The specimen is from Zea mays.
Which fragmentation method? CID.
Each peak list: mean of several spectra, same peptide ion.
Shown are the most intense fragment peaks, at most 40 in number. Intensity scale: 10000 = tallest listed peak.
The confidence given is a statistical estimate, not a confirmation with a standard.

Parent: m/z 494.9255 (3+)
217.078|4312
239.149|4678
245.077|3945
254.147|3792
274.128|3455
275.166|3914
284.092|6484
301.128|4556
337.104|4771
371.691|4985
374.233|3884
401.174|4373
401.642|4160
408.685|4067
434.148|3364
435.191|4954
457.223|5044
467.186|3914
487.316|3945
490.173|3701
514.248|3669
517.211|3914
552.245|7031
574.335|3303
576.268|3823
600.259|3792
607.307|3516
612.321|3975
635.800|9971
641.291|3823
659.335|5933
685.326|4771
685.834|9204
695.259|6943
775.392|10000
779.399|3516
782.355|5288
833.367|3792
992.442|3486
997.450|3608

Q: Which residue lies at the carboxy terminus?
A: Lysine, K.

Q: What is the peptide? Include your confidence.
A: LVDEIC(+57.02)HELVQK (confidence 99%)

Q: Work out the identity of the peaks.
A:
- y2+, 275.166
- y3+, 374.233
- b4+, 457.223
- y4+, 487.316
- y10++, 635.800
- y11++, 685.326

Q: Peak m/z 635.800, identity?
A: The identity of the m/z 635.800 peak is y10++: the last 10 residues (DEICHELVQK), charge 2+.